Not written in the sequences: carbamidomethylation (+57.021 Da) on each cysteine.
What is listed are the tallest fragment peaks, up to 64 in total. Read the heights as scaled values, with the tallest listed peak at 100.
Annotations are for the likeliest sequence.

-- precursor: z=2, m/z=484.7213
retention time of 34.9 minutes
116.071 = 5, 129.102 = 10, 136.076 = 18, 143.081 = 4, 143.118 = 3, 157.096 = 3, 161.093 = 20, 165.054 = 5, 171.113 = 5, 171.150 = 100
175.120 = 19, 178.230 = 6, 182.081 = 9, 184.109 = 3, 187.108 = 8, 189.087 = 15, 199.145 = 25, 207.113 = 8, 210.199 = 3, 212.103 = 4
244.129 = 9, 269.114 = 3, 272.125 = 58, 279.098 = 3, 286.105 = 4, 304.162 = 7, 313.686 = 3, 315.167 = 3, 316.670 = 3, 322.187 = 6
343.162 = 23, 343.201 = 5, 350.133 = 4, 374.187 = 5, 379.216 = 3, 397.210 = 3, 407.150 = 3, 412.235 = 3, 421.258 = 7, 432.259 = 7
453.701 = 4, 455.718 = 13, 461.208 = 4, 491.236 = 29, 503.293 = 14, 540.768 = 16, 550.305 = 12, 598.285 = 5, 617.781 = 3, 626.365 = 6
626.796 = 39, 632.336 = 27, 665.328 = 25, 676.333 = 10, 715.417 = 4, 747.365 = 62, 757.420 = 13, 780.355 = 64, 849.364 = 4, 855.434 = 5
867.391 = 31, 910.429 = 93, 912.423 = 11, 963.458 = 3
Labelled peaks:
y(1)+: 175.120
y(2)+: 322.187
y(3)+: 421.258
y(4)+: 550.305
y(5)+: 665.328
y(6)+: 780.355
y(7)+: 867.391
b(2)+: 189.087
b(3)-H2O+: 286.105
a(2)+: 161.093
What it could be:
#1 TSDDEVFR - very high
PTMs: none; Error: +3.5 ppm; Protein match: Carboxypeptidase D (Cpd, O89001); Protein's organism: Mus musculus; Order not shown by the fragments: none

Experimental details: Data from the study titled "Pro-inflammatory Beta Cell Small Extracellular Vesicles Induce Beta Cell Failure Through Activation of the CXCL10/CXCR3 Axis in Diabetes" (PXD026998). In terms of species, the sample is from Mus musculus. Conditions of this sample: strain: MIN6; material: small extracellular vesicles from beta cells. The protease used was trypsin. Spectra were acquired by HCD fragmentation; the instrument was Orbitrap Fusion Lumos.